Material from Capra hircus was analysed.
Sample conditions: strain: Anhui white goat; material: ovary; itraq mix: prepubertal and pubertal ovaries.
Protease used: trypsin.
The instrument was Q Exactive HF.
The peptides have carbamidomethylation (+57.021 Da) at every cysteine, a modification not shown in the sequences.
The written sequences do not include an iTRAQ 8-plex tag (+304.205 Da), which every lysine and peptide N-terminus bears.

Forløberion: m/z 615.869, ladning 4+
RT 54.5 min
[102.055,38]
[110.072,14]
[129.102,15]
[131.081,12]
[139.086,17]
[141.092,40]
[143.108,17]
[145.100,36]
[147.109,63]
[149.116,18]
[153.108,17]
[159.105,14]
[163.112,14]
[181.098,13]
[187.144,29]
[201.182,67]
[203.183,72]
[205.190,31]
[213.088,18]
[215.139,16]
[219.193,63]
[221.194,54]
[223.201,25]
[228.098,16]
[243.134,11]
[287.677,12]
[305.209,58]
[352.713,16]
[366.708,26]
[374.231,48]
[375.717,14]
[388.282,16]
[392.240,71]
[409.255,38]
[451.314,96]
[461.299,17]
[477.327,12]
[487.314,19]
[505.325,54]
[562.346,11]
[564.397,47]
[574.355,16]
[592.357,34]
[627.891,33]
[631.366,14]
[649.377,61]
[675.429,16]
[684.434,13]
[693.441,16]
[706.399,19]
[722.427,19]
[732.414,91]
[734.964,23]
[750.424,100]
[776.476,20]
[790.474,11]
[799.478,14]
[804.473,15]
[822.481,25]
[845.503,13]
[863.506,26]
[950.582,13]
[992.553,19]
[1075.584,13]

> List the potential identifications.
SLSGTIETLKEELK
Match confidence: near certain
Competing matches: n/a

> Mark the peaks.
451.31: y1 | 564.40: y2 | 693.44: y3 | 822.48: y4 | 627.89: y5++ | 684.43: y6++ | 734.96: y7++ | 799.48: y8++ | 392.24: b1 | 505.33: b2 | 592.36: b3 | 649.38: b4 | 750.42: b5 | 863.51: b6 | 992.55: b7 | 675.43: y3-H2O | 804.47: y4-H2O | 790.47: y8-H2O++ | 487.31: b2-H2O | 631.37: b4-H2O | 732.41: b5-H2O | 845.50: b6-H2O | 1075.58: b8-H2O | 477.33: a2 | 722.43: a5 | 187.14: internal-TI-CO | 215.14: internal-TI | 243.13: internal-IE | 562.35: internal-KE | 776.48: internal-ETLK | 102.06: Imm-E | 305.21: whole tag